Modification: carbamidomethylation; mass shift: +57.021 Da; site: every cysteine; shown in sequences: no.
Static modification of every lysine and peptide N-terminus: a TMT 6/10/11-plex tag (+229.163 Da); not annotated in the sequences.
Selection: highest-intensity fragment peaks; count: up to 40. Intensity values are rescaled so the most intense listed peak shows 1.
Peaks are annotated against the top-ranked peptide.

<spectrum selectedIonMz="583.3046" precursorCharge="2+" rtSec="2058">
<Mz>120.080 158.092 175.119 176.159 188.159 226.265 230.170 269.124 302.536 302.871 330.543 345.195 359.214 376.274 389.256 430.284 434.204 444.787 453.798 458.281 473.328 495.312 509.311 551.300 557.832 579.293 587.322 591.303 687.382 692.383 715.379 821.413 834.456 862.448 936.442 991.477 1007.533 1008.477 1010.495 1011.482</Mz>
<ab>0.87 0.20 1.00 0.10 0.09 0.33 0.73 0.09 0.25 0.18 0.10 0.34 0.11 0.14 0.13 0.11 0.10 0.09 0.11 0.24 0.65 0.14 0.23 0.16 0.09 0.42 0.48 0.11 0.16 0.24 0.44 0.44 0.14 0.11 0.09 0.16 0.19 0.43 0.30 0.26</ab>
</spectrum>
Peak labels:
y1: 175.119
y4: 579.293
y6: 821.413
b1: 345.195
b2: 458.281
b3: 587.322
b4: 715.379
b5: 862.448
y1-NH3: 158.092
y3-NH3: 434.204
a2: 430.284
a4: 687.382
a5: 834.456
imm F: 120.080
intact tag: 230.170
Matches:
1) DLEQFER (99%)
Elemental formula: C48[13C]4H81N12[15N]O17
Monoisotopic mass: 1164.5978 Da
Matched intensity: 55%
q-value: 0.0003
Protein match: Dynamin-binding protein (DNMBP, Q6XZF7)
Protein's organism: Homo sapiens
Observed mass: 1164.595 Da

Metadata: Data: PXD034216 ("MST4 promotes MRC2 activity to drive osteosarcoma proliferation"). The sample was sourced from Homo sapiens. The sample: strain: SaOS-2; material: osteosarcoma cells; tmt mix: MST4 overexpression and empty vector control, three replicates each. The proteins were cleaved with trypsin. Instrument: Orbitrap Fusion (fragmentation by HCD).